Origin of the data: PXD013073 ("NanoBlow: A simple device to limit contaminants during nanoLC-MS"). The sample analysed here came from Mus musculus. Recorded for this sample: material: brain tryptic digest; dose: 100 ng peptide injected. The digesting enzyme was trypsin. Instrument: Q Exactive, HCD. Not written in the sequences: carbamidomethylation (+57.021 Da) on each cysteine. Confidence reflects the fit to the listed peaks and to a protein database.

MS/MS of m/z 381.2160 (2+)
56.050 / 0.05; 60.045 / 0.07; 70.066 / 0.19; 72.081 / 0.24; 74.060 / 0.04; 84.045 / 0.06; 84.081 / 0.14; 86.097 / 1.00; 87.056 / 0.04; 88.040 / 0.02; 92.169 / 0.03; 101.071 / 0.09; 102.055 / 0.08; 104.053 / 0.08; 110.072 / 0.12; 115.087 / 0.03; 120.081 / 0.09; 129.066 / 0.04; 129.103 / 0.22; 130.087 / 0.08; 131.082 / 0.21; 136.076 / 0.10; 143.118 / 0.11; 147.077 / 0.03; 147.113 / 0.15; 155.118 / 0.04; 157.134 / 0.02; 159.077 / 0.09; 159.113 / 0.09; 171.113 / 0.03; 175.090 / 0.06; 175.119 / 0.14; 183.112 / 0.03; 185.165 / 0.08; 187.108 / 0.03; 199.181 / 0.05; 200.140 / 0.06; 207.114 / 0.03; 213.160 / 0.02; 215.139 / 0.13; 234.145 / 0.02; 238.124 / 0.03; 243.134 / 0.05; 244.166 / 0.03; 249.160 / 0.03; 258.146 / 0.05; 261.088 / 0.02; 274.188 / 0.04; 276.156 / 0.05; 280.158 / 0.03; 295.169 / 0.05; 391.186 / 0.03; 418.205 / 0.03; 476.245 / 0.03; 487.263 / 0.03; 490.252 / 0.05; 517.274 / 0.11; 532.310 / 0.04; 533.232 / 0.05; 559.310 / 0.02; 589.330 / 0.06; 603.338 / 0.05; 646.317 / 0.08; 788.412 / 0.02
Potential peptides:
  GTVTLDR, very weak, 35%
Neutral mass: 760.417 Da
Interpreted peaks:
y1 175.119
y5 603.338
b2 159.077
b3 258.146
a2 131.082
imm V 72.081
imm T 74.060
imm L/I 86.097
imm D 88.040